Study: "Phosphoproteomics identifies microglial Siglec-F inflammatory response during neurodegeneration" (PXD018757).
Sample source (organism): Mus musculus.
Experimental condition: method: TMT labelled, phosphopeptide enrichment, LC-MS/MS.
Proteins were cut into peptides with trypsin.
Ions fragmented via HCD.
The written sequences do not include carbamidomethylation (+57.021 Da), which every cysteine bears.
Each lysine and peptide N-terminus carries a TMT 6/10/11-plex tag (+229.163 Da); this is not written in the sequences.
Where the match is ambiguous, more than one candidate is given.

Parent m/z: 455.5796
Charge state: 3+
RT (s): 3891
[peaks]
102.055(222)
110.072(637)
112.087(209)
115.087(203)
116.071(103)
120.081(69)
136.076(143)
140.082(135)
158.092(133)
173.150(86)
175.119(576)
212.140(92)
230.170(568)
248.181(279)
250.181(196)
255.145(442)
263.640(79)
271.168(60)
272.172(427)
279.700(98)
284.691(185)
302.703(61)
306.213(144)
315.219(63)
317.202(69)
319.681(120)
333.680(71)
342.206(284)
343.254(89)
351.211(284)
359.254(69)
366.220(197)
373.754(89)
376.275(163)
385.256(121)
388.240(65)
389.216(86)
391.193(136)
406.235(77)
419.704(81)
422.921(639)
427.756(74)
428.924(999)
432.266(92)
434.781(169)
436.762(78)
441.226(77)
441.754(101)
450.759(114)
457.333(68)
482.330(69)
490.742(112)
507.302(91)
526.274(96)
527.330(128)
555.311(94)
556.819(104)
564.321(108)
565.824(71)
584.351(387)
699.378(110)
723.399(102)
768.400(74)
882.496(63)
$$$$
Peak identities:
112.087 immonium R-NH3
158.092 y1-NH3+
175.119 y1+
230.170 cleaved tag
250.181 b2++
255.145 y2-NH3+
272.172 y2+
284.691 b3-H3PO4++
333.680 b3++
342.206 b4-H3PO4++
343.254 b1+
385.256 y3+
391.193 b4++
406.235 b6-H3PO4++
419.704 b5++
422.921 prec-H3PO4+++
441.754 b7-H3PO4++
482.330 b2-NH3+
490.742 b7++
527.330 y5+
584.351 y6+
699.378 y7+
768.400 y8-H3PO4+
882.496 b7-H3PO4+
Match: LRS(+79.97)DGAAIPR
P(correct): 99%
PTMs: phosphorylation on S3
Theoretical neutral mass: 1363.7176 Da
Cleavages seen: 8 of 9
Protein match: SLIT-ROBO Rho GTPase-activating protein 3 (Srgap3, Q812A2)
Species: Mus musculus
Precursor neutral mass: 1363.717 Da